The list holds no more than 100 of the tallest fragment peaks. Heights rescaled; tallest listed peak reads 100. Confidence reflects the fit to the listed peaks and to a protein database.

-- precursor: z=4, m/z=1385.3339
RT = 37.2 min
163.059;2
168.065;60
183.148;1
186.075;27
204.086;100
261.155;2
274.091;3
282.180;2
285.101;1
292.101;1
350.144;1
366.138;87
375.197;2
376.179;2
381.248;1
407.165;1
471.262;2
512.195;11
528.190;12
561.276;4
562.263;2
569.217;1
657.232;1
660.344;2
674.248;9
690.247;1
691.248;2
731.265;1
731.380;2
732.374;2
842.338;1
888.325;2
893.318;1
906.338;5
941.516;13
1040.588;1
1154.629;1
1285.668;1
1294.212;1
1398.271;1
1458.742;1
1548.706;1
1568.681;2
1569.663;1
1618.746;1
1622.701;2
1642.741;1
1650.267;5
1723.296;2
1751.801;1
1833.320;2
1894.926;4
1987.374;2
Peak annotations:
261.155 → y(3) +GGK
375.197 → y(4) +N
561.276 → y(5) +W
660.344 → y(6) +V
731.380 → y(7) +A
941.516 → y(9) +PI
471.262 → y(9)²⁺
1040.588 → y(10) +V
1154.629 → y(11) +N
1285.668 → y(12) +M
285.101 → b(2) +M[+15.9949]H
691.248 → b(5) +YDQ
906.338 → b(7) +SQ
842.338 → b(7)-CH4SO
888.325 → b(7)-H2O
168.065 → oxonium HexNAc-2H2O
186.075 → oxonium HexNAc-H2O
204.086 → oxonium HexNAc
366.138 → oxonium HexHexNAc
512.195 → oxonium HexHexNAcFuc
528.190 → oxonium Hex2HexNAc
1548.706 → Y0²⁺
1650.267 → Y1²⁺
1723.296 → Y1+Fuc²⁺
1751.801 → Y2²⁺
282.180 → int(PIA)
381.248 → int(VPIA)
Peptide: M[+15.9949]HYDQSQPPYYNVTAMNVPIAVWNGGK plus an N-glycan near 2442 Da; its composition is open [0.90]
Measured neutral mass: 5537.306 Da

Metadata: Enzyme: trypsin. Fragmentation = HCD.